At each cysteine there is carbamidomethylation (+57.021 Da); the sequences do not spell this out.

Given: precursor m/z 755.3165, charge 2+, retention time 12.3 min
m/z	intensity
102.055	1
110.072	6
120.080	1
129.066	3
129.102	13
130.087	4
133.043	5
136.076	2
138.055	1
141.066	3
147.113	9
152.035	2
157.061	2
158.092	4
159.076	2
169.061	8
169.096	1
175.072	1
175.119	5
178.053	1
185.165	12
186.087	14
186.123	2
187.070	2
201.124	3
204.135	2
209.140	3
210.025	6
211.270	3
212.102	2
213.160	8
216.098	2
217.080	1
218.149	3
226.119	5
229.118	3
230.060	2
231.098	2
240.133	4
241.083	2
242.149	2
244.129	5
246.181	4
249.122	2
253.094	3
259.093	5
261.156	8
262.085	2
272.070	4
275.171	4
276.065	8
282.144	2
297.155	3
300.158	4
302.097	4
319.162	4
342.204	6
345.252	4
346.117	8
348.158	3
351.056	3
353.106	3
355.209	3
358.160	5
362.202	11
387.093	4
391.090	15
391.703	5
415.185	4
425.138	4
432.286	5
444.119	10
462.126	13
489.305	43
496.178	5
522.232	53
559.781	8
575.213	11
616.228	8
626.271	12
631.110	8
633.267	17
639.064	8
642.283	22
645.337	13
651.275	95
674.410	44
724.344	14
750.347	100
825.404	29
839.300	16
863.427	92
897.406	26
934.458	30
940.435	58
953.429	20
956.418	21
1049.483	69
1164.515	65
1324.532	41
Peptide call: GQCDDALVECTNK - 99%
Modifications: only the fixed ones; Monoisotopic mass: 1508.6235 Da; Error: -3.4 ppm; Explained intensity: 59%; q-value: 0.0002; Source protein: Clathrin heavy chain (PPAR00522_LOCUS12783, A0A7S0V4E8); Protein positions: 930-942; Neutral mass: 1508.618 Da; Residues whose order the peaks leave open: G1-Q2
Peak assignments: 102.055 is Imm-E | 129.102 is y1-H2O+ | 130.087 is y1-NH3+ | 133.043 is Imm-C(cam) | 147.113 is y1+ | 158.092 is a2+ | 159.076 is internal-DA-CO | 169.061 is b2-NH3+ | 185.165 is internal-LV-CO | 186.087 is b2+ | 187.070 is internal-DA | 201.124 is internal-VE-CO | 213.160 is internal-LV | 216.098 is internal-TN | 229.118 is internal-VE | 244.129 is y2-NH3+ | 261.156 is y2+ | 262.085 is internal-CT | 276.065 is internal-CD | 302.097 is internal-DDA | 342.204 is internal-LVE | 346.117 is b3+ | 362.202 is y3+ | 391.090 is internal-CDD | 444.119 is b4-NH3+ | 462.126 is internal-CDDA | 522.232 is y4+ | 633.267 is y5-H2O+ | 651.275 is y5+ | 750.347 is y6+ | 863.427 is y7+ | 934.458 is y8+ | 1049.483 is y9+ | 1164.515 is y10+ | 1324.532 is y11+

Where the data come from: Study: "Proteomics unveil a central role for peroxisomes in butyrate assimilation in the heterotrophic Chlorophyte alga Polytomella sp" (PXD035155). The sample comes from Polytomella sp. SAG 198.80. Sample conditions: strain: SAG 198.80; material: cells; medium: HBP medium with butyrate (1 gC/L); time: exponential growth phase. The proteins had been digested by trypsin. The measurements were made on Q Exactive HF.